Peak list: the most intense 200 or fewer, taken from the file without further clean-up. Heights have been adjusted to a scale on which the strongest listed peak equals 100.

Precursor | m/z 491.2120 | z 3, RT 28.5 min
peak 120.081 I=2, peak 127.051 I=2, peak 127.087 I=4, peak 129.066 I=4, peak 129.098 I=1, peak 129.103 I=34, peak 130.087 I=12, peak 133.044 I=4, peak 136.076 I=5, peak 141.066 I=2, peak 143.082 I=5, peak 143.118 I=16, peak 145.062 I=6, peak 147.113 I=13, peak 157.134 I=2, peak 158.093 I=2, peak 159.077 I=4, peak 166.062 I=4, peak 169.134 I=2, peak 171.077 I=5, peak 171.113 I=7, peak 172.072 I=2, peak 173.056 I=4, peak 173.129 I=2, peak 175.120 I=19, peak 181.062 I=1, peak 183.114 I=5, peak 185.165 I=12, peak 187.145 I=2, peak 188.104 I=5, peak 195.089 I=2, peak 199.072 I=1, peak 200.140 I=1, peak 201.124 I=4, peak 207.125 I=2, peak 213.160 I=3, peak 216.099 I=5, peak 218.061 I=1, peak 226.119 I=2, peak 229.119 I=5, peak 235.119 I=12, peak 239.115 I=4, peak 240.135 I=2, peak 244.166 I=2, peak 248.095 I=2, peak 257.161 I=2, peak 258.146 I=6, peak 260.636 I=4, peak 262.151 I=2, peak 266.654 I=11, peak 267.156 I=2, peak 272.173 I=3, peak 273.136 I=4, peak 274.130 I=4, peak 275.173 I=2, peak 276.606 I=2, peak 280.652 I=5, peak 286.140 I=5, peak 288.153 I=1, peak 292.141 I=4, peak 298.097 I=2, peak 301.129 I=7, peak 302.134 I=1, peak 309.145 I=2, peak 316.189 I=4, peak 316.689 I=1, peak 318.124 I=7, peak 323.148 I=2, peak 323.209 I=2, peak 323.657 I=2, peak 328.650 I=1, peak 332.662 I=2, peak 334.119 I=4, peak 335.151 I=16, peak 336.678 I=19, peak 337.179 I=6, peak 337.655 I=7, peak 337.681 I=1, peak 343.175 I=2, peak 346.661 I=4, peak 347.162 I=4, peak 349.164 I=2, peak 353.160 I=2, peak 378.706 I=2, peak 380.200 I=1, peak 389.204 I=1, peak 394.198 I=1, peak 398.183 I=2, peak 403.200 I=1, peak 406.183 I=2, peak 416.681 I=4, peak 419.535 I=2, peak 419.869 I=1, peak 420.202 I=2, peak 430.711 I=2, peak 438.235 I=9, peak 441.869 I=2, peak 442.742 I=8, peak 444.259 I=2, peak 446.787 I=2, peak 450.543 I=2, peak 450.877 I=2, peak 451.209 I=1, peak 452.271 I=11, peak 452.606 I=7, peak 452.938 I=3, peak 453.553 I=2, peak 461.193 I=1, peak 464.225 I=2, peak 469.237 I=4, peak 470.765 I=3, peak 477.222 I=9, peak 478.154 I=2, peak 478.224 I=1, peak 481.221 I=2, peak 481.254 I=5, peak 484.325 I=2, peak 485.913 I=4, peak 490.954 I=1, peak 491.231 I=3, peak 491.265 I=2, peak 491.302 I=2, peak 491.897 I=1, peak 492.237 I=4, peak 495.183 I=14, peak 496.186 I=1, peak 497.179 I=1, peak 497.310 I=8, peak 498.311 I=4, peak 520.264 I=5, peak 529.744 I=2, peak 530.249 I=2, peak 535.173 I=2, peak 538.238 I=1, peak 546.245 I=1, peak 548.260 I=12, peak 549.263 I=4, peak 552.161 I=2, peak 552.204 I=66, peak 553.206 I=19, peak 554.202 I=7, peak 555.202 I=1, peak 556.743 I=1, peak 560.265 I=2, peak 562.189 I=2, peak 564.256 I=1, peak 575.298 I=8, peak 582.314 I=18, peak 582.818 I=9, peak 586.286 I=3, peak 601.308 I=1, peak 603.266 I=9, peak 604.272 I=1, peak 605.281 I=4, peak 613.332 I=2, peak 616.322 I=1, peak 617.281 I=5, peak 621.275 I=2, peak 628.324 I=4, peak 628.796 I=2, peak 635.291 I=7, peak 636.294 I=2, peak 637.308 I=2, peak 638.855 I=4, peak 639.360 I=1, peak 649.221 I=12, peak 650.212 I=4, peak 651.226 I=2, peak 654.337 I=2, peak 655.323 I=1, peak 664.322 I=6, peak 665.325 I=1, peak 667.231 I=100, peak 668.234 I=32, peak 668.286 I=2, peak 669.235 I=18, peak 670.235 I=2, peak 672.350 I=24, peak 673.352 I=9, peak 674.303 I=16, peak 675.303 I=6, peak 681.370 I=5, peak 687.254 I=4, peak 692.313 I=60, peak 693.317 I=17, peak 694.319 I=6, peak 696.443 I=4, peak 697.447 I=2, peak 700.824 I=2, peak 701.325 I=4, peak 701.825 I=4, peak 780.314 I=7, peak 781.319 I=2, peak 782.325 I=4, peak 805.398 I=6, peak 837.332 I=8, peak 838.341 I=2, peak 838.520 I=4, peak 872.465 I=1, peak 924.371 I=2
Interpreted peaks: [(175.12, "y1"), (335.15, "y2"), (495.18, "y3"), (248.10, "y3++"), (552.20, "y4"), (276.61, "y4++"), (667.23, "y5"), (334.12, "y5++"), (780.31, "y6"), (837.33, "y7"), (924.37, "y8"), (292.14, "b3"), (349.16, "b4"), (406.18, "b5"), (477.22, "b6"), (239.12, "b6++"), (548.26, "b7"), (635.29, "b8"), (692.31, "b9"), (346.66, "b9++"), (805.40, "b10"), (403.20, "b10++"), (158.09, "y1-NH3"), (318.12, "y2-NH3"), (478.15, "y3-NH3"), (535.17, "y4-NH3"), (274.13, "b3-H2O"), (530.25, "b7-H2O"), (617.28, "b8-H2O"), (309.15, "b8-H2O++"), (674.30, "b9-H2O"), (337.66, "b9-H2O++"), (394.20, "b10-H2O++"), (127.09, "a2"), (520.26, "a7"), (664.32, "a9"), (127.05, "internal SG-H2O"), (129.07, "internal GA"), (141.07, "internal AS-H2O"), (143.08, "internal AA"), (143.12, "internal GL-CO"), (145.06, "internal SG"), (159.08, "internal AS"), (171.11, "internal GL"), (173.06, "internal N[Deamidated]G"), (195.09, "internal HG"), (201.12, "internal LN[Deamidated]-CO"), (207.13, "internal PH-CO"), (216.10, "internal ASG"), (218.06, "internal GC[Carbamidomethyl]"), (229.12, "internal LN[Deamidated]"), (235.12, "internal PH"), (240.14, "internal SGL-H2O"), (258.15, "internal SGL"), (286.14, "internal GLN[Deamidated]"), (323.15, "internal HGGA"), (420.20, "internal PHGGA"), (133.04, "immonium C(cam)"), (347.16, "b9++ iso1"), (478.22, "b6 iso1"), (496.19, "y3 iso1"), (549.26, "b7 iso1"), (553.21, "y4 iso1"), (636.29, "b8 iso1"), (665.33, "a9 iso1"), (668.23, "y5 iso1"), (669.24, "y5 iso2"), (670.24, "y5 iso3"), (675.30, "b9-H2O iso1"), (693.32, "b9 iso1"), (694.32, "b9 iso2"), (781.32, "y6 iso1"), (838.34, "y7 iso1")]
Candidate: GPHGGAASGLN[Deamidated]GC[Carbamidomethyl]C[Carbamidomethyl]R 99%
Elemental formula: C56H90N22O21S2
Monoisotopic mass: 1470.6092 Da
Share of listed intensity explained: 56%
Bond coverage: 12 of 14
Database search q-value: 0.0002
Protein: Cancer/testis antigen 1 (CTAG1A, P78358)
Position in protein: 63-77
Observed mass: 1470.614 Da

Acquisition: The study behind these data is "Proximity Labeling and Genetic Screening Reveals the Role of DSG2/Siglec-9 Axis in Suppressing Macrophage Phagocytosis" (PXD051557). Sample: Homo sapiens. Experimental condition: strain: A375 melanoma cell line; material: cells; extract: streptavidin enrichment of biotinylated proteins. enzyme=trypsin. Setup: Q Exactive, HCD.